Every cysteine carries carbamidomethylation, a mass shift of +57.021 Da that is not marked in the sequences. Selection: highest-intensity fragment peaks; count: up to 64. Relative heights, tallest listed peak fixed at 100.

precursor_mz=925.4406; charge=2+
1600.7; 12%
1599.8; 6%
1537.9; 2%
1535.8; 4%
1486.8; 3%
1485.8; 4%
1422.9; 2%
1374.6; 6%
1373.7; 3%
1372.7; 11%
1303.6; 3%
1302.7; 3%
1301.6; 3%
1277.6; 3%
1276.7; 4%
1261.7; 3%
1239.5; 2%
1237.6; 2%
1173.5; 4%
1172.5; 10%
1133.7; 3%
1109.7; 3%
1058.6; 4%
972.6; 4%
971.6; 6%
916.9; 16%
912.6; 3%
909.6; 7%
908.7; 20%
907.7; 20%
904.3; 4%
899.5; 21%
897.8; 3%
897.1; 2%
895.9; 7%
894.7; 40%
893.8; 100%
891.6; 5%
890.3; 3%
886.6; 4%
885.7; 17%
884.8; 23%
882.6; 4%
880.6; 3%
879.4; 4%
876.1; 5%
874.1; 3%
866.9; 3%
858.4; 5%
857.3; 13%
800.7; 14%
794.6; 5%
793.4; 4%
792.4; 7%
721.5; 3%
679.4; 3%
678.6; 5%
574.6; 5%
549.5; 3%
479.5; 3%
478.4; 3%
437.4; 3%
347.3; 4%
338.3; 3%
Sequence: HLNLAENSSYM[Oxidation]HVYR
ID confidence: 99%
Elemental formula: C80H120N24O25S
Calculated monoisotopic mass: 1848.8577 Da
Precursor error: +4.8 ppm
Matched intensity: 32%
Protein's organism: Mus musculus
Neutral mass: 1848.867 Da
Explained peaks:
  338.3 y2
  347.3 b3-H2O
  437.4 y3
  478.4 b4
  549.5 b5
  574.6 y4
  678.6 b6
  679.4 b6 M+1
  721.5 y5
  792.4 b7
  793.4 b7 M+1
  800.7 y13(2+)
  857.3 y14(2+)
  879.4 b8
  884.8 y6
  971.6 y7
  972.6 y7 M+1
  1058.6 y8
  1172.5 y9
  1173.5 y9 M+1
  1276.7 b11
  1277.6 b11 M+1
  1301.6 y10
  1302.7 y10 M+1
  1372.7 y11
  1373.7 y11 M+1
  1485.8 y12
  1486.8 y12 M+1
  1599.8 y13

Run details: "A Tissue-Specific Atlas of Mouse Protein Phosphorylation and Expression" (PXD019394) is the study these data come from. The sample is from Mus musculus. Sample conditions: run type: fraction series; material: brain; extract: whole proteome, in-gel tryptic digest; fraction: 8. Enzymatic digestion was performed using trypsin. The instrument was LTQ Orbitrap, and the fragmentation method was CID. Low-resolution MS/MS; allow 0.5 m/z on fragment masses.